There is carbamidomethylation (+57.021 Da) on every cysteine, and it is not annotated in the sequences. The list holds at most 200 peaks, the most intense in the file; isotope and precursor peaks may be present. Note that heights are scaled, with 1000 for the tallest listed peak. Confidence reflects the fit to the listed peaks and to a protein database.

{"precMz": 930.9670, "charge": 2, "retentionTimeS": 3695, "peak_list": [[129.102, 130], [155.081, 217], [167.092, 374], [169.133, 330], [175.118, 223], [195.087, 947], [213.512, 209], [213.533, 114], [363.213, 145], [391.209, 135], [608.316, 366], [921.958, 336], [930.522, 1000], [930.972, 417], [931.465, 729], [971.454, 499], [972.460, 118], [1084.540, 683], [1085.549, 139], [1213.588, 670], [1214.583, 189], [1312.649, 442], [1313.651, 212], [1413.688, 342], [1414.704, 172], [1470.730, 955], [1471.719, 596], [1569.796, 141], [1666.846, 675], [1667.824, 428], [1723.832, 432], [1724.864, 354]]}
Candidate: HGPVGTVELSFEGQFTR
Estimated confidence: 98%
Precursor error: +1.5 ppm | Matched intensity: 65% | Cleavages seen: 11 of 16 | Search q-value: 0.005 | Protein match: Replicative DNA helicase (HYPDE_30483, N0BB56) | Position in protein: 481-497 | Neutral mass: 1859.919 Da | Residues whose order the peaks leave open: S10-E12, G13-T16
Ions assigned: 175.118 is y1, 608.316 is y5, 971.454 is y8, 1084.540 is y9, 1213.588 is y10, 1312.649 is y11, 1413.688 is y12, 1470.730 is y13, 1569.796 is y14, 1666.846 is y15, 1723.832 is y16, 195.087 is b2, 391.209 is b4, 167.092 is a2, 363.213 is a4, 921.958 is precursor-H2O++, 155.081 is internal GP, 972.460 is y8 isotope, 1085.549 is y9 isotope, 1214.583 is y10 isotope, 1313.651 is y11 isotope

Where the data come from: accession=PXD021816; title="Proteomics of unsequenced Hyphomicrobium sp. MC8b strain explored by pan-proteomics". The sample material stems from Hyphomicrobium sp. MC8b. Recorded for this sample: strain: MC8b; material: cells; medium: mineral minimal medium; time: exponential phase; genome: PRJEB40967. Digestion: trypsin. Data were collected on Q Exactive HF.